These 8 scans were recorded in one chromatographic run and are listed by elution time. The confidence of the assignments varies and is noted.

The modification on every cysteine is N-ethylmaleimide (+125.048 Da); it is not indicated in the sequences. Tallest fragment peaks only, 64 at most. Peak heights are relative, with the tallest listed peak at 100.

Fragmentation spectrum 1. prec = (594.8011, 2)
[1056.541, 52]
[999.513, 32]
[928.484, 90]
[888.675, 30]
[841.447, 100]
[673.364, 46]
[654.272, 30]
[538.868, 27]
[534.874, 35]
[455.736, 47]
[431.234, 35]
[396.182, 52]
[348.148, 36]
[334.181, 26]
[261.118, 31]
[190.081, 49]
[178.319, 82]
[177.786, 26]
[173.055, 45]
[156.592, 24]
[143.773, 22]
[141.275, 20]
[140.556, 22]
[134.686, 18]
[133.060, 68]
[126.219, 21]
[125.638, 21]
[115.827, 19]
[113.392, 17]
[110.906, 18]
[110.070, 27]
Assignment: STLRSAGPASAGN, probability 90%
Modifications: none | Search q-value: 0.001 | Specificity: one end was not made by the enzyme
Ion assignments:
[1056.541, 52] [b12]
[999.513, 32] [b11]
[928.484, 90] [b10]
[888.675, 30] [none]
[841.447, 100] [b9]
[673.364, 46] [b7]
[654.272, 30] [none]
[538.868, 27] [none]
[534.874, 35] [none]
[455.736, 47] [b10-H2O++]
[431.234, 35] [none]
[396.182, 52] [none]
[348.148, 36] [y4]
[334.181, 26] [none]
[261.118, 31] [y3]
[190.081, 49] [y2]
[178.319, 82] [none]
[177.786, 26] [none]
[173.055, 45] [y2-NH3]
[156.592, 24] [none]
[143.773, 22] [none]
[141.275, 20] [none]
[140.556, 22] [none]
[134.686, 18] [none]
[133.060, 68] [y1]
[126.219, 21] [none]
[125.638, 21] [none]
[115.827, 19] [none]
[113.392, 17] [none]
[110.906, 18] [none]
[110.070, 27] [none]

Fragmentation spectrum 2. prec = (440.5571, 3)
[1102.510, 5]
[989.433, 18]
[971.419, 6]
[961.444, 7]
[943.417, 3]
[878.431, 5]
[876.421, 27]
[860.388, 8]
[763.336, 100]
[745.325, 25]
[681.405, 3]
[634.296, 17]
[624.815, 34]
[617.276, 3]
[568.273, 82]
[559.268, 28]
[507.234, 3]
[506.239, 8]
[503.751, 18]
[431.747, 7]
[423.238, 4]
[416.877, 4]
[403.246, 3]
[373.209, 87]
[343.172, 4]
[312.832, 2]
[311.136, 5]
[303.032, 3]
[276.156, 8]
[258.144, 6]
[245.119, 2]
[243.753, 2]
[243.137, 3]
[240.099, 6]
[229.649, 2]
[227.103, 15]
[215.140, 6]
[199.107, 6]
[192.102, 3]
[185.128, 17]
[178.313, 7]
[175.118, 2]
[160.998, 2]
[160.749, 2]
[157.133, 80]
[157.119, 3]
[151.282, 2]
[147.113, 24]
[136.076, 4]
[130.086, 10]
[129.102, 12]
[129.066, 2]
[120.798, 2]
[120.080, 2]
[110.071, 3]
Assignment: ALEQYRADPEK, probability 99%
Modifications: none | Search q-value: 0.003 | Specificity: one end was not made by the enzyme
Ion assignments:
[1102.510, 5] [none]
[989.433, 18] [none]
[971.419, 6] [none]
[961.444, 7] [none]
[943.417, 3] [none]
[878.431, 5] [y7]
[876.421, 27] [none]
[860.388, 8] [none]
[763.336, 100] [none]
[745.325, 25] [none]
[681.405, 3] [none]
[634.296, 17] [none]
[624.815, 34] [y10++]
[617.276, 3] [none]
[568.273, 82] [y9++]
[559.268, 28] [y5]
[507.234, 3] [none]
[506.239, 8] [int. YRAD]
[503.751, 18] [y8++]
[431.747, 7] [none]
[423.238, 4] [none]
[416.877, 4] [y10+++]
[403.246, 3] [none]
[373.209, 87] [y3]
[343.172, 4] [int. RAD]
[312.832, 2] [none]
[311.136, 5] [none]
[303.032, 3] [none]
[276.156, 8] [y2]
[258.144, 6] [y2-H2O]
[245.119, 2] [none]
[243.753, 2] [none]
[243.137, 3] [none]
[240.099, 6] [none]
[229.649, 2] [none]
[227.103, 15] [int. PE]
[215.140, 6] [none]
[199.107, 6] [int. PE-CO]
[192.102, 3] [none]
[185.128, 17] [b2]
[178.313, 7] [none]
[175.118, 2] [none]
[160.998, 2] [none]
[160.749, 2] [none]
[157.133, 80] [a2]
[157.119, 3] [none]
[151.282, 2] [none]
[147.113, 24] [y1]
[136.076, 4] [imm. Y]
[130.086, 10] [y1-NH3]
[129.102, 12] [y1-H2O]
[129.066, 2] [none]
[120.798, 2] [none]
[120.080, 2] [none]
[110.071, 3] [none]

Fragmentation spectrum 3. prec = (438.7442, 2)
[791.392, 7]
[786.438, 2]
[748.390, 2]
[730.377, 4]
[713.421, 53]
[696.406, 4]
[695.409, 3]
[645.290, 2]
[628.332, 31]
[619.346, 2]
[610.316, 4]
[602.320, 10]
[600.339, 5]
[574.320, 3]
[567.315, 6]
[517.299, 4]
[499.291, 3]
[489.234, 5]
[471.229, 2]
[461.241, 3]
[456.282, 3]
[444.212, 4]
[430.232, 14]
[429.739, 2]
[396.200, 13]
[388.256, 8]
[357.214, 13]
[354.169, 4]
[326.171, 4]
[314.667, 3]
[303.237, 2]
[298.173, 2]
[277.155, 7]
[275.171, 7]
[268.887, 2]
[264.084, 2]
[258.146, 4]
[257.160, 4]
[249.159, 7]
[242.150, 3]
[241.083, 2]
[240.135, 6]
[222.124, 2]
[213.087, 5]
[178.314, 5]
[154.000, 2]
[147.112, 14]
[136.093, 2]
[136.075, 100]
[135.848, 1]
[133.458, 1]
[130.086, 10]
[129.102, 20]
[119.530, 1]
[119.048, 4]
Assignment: YLT[-18.0106]ELQK, probability 85% / YLTE[-18.0106]LQK, probability 5%
Modifications: dehydration on T3 | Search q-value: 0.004
Ion assignments for the first candidate:
[791.392, 7] [none]
[786.438, 2] [none]
[748.390, 2] [none]
[730.377, 4] [b6]
[713.421, 53] [y6]
[696.406, 4] [none]
[695.409, 3] [y6-H2O]
[645.290, 2] [none]
[628.332, 31] [none]
[619.346, 2] [none]
[610.316, 4] [none]
[602.320, 10] [b5]
[600.339, 5] [y5]
[574.320, 3] [a5]
[567.315, 6] [none]
[517.299, 4] [y4]
[499.291, 3] [y4-H2O]
[489.234, 5] [b4]
[471.229, 2] [b4-H2O]
[461.241, 3] [a4]
[456.282, 3] [none]
[444.212, 4] [none]
[430.232, 14] [precursor-NH3++]
[429.739, 2] [precursor-H2O++]
[396.200, 13] [none]
[388.256, 8] [y3]
[357.214, 13] [y6++]
[354.169, 4] [none]
[326.171, 4] [int. LT[-18.0106]E]
[314.667, 3] [none]
[303.237, 2] [none]
[298.173, 2] [none]
[277.155, 7] [b2]
[275.171, 7] [y2]
[268.887, 2] [none]
[264.084, 2] [none]
[258.146, 4] [y2-NH3]
[257.160, 4] [y2-H2O]
[249.159, 7] [a2]
[242.150, 3] [int. LQ]
[241.083, 2] [none]
[240.135, 6] [none]
[222.124, 2] [none]
[213.087, 5] [int. T[-18.0106]E]
[178.314, 5] [none]
[154.000, 2] [none]
[147.112, 14] [y1]
[136.093, 2] [none]
[136.075, 100] [imm. Y]
[135.848, 1] [none]
[133.458, 1] [none]
[130.086, 10] [y1-NH3]
[129.102, 20] [y1-H2O]
[119.530, 1] [none]
[119.048, 4] [none]

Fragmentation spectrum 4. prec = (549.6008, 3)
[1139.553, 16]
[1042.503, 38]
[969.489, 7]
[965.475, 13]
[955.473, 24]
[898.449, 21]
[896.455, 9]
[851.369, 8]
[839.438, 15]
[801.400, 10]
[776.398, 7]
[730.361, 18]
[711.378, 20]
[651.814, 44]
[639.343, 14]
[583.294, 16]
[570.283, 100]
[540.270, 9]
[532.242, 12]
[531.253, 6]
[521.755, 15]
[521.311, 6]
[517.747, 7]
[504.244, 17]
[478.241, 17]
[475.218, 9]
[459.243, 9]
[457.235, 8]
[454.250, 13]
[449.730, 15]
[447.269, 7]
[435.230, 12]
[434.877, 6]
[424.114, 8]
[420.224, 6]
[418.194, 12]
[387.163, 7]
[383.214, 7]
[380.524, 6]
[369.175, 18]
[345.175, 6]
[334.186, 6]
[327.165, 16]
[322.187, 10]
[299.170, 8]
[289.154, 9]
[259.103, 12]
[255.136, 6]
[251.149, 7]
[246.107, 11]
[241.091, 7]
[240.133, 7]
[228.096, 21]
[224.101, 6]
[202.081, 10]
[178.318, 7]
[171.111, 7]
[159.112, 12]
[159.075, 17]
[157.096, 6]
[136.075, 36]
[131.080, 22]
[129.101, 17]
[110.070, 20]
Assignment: SASVYPSGPAFEAHAR, probability 99%
Modifications: none | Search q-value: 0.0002 | Specificity: one end was not made by the enzyme
Ion assignments:
[1139.553, 16] [y11]
[1042.503, 38] [y10]
[969.489, 7] [none]
[965.475, 13] [none]
[955.473, 24] [y9]
[898.449, 21] [y8]
[896.455, 9] [none]
[851.369, 8] [none]
[839.438, 15] [none]
[801.400, 10] [y7]
[776.398, 7] [none]
[730.361, 18] [y6]
[711.378, 20] [none]
[651.814, 44] [y12++]
[639.343, 14] [none]
[583.294, 16] [y5]
[570.283, 100] [y11++]
[540.270, 9] [none]
[532.242, 12] [none]
[531.253, 6] [none]
[521.755, 15] [y10++]
[521.311, 6] [none]
[517.747, 7] [none]
[504.244, 17] [none]
[478.241, 17] [y9++]
[475.218, 9] [none]
[459.243, 9] [none]
[457.235, 8] [none]
[454.250, 13] [y4]
[449.730, 15] [y8++]
[447.269, 7] [none]
[435.230, 12] [none]
[434.877, 6] [none]
[424.114, 8] [none]
[420.224, 6] [none]
[418.194, 12] [none]
[387.163, 7] [none]
[383.214, 7] [y3]
[380.524, 6] [none]
[369.175, 18] [none]
[345.175, 6] [b4]
[334.186, 6] [none]
[327.165, 16] [b4-H2O]
[322.187, 10] [none]
[299.170, 8] [none]
[289.154, 9] [none]
[259.103, 12] [none]
[255.136, 6] [none]
[251.149, 7] [none]
[246.107, 11] [b3]
[241.091, 7] [none]
[240.133, 7] [none]
[228.096, 21] [b3-H2O]
[224.101, 6] [none]
[202.081, 10] [none]
[178.318, 7] [none]
[171.111, 7] [none]
[159.112, 12] [none]
[159.075, 17] [b2]
[157.096, 6] [none]
[136.075, 36] [imm. Y]
[131.080, 22] [a2]
[129.101, 17] [none]
[110.070, 20] [imm. H]

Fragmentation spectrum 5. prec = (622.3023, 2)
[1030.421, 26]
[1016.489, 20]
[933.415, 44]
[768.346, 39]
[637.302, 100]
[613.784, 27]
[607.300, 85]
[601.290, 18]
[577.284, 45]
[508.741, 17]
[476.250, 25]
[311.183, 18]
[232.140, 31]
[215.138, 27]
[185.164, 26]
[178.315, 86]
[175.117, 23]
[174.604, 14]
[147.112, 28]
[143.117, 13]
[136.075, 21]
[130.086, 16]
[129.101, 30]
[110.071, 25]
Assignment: GPRPGGDMPFGR, probability 90%
Modifications: none | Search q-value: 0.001 | Specificity: one end was not made by the enzyme
Ion assignments:
[1030.421, 26] [none]
[1016.489, 20] [none]
[933.415, 44] [y9]
[768.346, 39] [b8]
[637.302, 100] [b7]
[613.784, 27] [precursor-NH3++]
[607.300, 85] [y5]
[601.290, 18] [none]
[577.284, 45] [none]
[508.741, 17] [none]
[476.250, 25] [none]
[311.183, 18] [b3]
[232.140, 31] [y2]
[215.138, 27] [none]
[185.164, 26] [none]
[178.315, 86] [none]
[175.117, 23] [y1]
[174.604, 14] [none]
[147.112, 28] [none]
[143.117, 13] [none]
[136.075, 21] [none]
[130.086, 16] [none]
[129.101, 30] [none]
[110.071, 25] [none]

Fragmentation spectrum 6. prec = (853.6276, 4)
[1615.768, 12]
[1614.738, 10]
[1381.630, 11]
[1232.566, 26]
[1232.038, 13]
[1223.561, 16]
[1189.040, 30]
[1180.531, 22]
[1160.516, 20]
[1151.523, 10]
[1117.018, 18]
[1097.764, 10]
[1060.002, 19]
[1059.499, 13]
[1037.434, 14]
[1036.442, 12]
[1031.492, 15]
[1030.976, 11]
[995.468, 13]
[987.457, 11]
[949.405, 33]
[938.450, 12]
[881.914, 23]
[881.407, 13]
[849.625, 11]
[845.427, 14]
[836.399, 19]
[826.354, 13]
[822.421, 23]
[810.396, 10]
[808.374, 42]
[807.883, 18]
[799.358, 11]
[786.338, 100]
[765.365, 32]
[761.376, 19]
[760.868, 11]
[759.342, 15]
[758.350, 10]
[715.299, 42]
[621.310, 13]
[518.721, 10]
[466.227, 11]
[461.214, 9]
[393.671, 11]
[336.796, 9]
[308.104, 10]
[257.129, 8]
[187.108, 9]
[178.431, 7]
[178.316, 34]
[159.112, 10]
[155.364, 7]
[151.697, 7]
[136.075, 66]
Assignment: REDEGGAAYSGSNGAN[+0.9840]LFPHSQSANGAGSGGFGQR, probability 55% / REDEGGAAYSGSNGANLFPHSQSAN[+0.9840]GAGSGGFGQR, probability 15% / REDEGGAAYSGSN[+0.9840]GANLFPHSQSANGAGSGGFGQR, probability 10%
Ion assignments for the first candidate:
[1615.768, 12] [none]
[1614.738, 10] [y17]
[1381.630, 11] [none]
[1232.566, 26] [none]
[1232.038, 13] [y26++]
[1223.561, 16] [y26-NH3++]
[1189.040, 30] [none]
[1180.531, 22] [none]
[1160.516, 20] [none]
[1151.523, 10] [y24-NH3++]
[1117.018, 18] [none]
[1097.764, 10] [none]
[1060.002, 19] [y22++ isotope]
[1059.499, 13] [y22++]
[1037.434, 14] [none]
[1036.442, 12] [b10]
[1031.492, 15] [none]
[1030.976, 11] [y21++]
[995.468, 13] [y20++]
[987.457, 11] [none]
[949.405, 33] [b9]
[938.450, 12] [none]
[881.914, 23] [y18++ isotope]
[881.407, 13] [y18++]
[849.625, 11] [none]
[845.427, 14] [none]
[836.399, 19] [y9]
[826.354, 13] [none]
[822.421, 23] [none]
[810.396, 10] [none]
[808.374, 42] [none]
[807.883, 18] [y17++]
[799.358, 11] [y17-NH3++]
[786.338, 100] [b8]
[765.365, 32] [y8]
[761.376, 19] [none]
[760.868, 11] [none]
[759.342, 15] [y16++]
[758.350, 10] [none]
[715.299, 42] [b7]
[621.310, 13] [y6]
[518.721, 10] [b10++]
[466.227, 11] [none]
[461.214, 9] [none]
[393.671, 11] [b8++]
[336.796, 9] [none]
[308.104, 10] [none]
[257.129, 8] [none]
[187.108, 9] [none]
[178.431, 7] [none]
[178.316, 34] [none]
[159.112, 10] [none]
[155.364, 7] [none]
[151.697, 7] [none]
[136.075, 66] [imm. Y]

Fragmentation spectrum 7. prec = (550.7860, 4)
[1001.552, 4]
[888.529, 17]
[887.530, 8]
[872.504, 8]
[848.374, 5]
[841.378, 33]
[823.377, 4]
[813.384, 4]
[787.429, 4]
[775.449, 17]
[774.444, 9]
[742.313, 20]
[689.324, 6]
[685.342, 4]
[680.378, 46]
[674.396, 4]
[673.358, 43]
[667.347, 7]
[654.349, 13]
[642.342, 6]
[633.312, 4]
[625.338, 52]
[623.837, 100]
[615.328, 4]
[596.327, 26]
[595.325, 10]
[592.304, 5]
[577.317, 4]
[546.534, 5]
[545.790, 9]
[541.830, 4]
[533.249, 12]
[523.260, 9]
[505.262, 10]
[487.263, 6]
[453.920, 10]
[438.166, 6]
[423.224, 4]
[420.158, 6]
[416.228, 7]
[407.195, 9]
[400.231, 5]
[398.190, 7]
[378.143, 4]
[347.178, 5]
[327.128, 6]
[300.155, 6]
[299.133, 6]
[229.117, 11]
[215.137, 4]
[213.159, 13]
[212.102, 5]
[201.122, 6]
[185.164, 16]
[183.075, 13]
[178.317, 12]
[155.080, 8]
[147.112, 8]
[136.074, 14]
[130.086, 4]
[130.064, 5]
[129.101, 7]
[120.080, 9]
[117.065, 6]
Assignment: [-18.0106]-EAGSSGRDVLGVFRVHQFEK, probability 55%
Ion assignments:
[1001.552, 4] [none]
[888.529, 17] [none]
[887.530, 8] [none]
[872.504, 8] [none]
[848.374, 5] [none]
[841.378, 33] [b9]
[823.377, 4] [b9-H2O]
[813.384, 4] [a9]
[787.429, 4] [y13++]
[775.449, 17] [none]
[774.444, 9] [none]
[742.313, 20] [b8]
[689.324, 6] [none]
[685.342, 4] [b19+++]
[680.378, 46] [y11++]
[674.396, 4] [none]
[673.358, 43] [y18+++]
[667.347, 7] [none]
[654.349, 13] [y17+++]
[642.342, 6] [none]
[633.312, 4] [none]
[625.338, 52] [y16+++]
[623.837, 100] [y10++]
[615.328, 4] [y10-NH3++]
[596.327, 26] [y15+++]
[595.325, 10] [y9++]
[592.304, 5] [none]
[577.317, 4] [y14+++]
[546.534, 5] [precursor-NH3++++]
[545.790, 9] [y8++]
[541.830, 4] [none]
[533.249, 12] [none]
[523.260, 9] [none]
[505.262, 10] [none]
[487.263, 6] [none]
[453.920, 10] [y11+++]
[438.166, 6] [none]
[423.224, 4] [y3]
[420.158, 6] [none]
[416.228, 7] [y10+++]
[407.195, 9] [none]
[400.231, 5] [none]
[398.190, 7] [none]
[378.143, 4] [none]
[347.178, 5] [none]
[327.128, 6] [b4]
[300.155, 6] [none]
[299.133, 6] [a4]
[229.117, 11] [none]
[215.137, 4] [none]
[213.159, 13] [int. VL]
[212.102, 5] [a3]
[201.122, 6] [none]
[185.164, 16] [int. VL-CO]
[183.075, 13] [b2]
[178.317, 12] [none]
[155.080, 8] [a2]
[147.112, 8] [y1]
[136.074, 14] [none]
[130.086, 4] [y1-NH3]
[130.064, 5] [none]
[129.101, 7] [y1-H2O]
[120.080, 9] [imm. F]
[117.065, 6] [none]

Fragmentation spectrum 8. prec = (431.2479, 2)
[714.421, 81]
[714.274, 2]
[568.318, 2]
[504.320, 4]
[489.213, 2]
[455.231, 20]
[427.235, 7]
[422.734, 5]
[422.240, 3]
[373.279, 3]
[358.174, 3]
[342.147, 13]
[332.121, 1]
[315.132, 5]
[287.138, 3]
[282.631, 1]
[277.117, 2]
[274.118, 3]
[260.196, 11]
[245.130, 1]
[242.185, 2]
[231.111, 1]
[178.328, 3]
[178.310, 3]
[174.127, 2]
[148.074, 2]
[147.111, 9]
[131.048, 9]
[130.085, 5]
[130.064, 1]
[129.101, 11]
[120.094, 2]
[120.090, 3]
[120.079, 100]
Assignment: FE[-18.0106]VMLLK, probability 65%
Ion assignments:
[714.421, 81] [y6]
[714.274, 2] [none]
[568.318, 2] [none]
[504.320, 4] [y4]
[489.213, 2] [b4]
[455.231, 20] [int. E[-18.0106]VML]
[427.235, 7] [none]
[422.734, 5] [precursor-NH3++]
[422.240, 3] [precursor-H2O++]
[373.279, 3] [y3]
[358.174, 3] [b3]
[342.147, 13] [int. E[-18.0106]VM]
[332.121, 1] [none]
[315.132, 5] [none]
[287.138, 3] [none]
[282.631, 1] [none]
[277.117, 2] [none]
[274.118, 3] [none]
[260.196, 11] [y2]
[245.130, 1] [int. ML]
[242.185, 2] [y2-H2O]
[231.111, 1] [a2]
[178.328, 3] [none]
[178.310, 3] [none]
[174.127, 2] [none]
[148.074, 2] [none]
[147.111, 9] [y1]
[131.048, 9] [none]
[130.085, 5] [y1-NH3]
[130.064, 1] [none]
[129.101, 11] [y1-H2O]
[120.094, 2] [none]
[120.090, 3] [none]
[120.079, 100] [imm. F]

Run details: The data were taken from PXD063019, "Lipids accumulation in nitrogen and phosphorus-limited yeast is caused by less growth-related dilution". Species in the dataset: Yarrowia lipolytica and Rhodotorula toruloides. Conditions of this sample: strain: IFO0880; material: cells; method: label-free data-dependent acquisition, Orbitrap Fusion Lumos. Peptides were generated by digestion with trypsin. Dissociation method: HCD.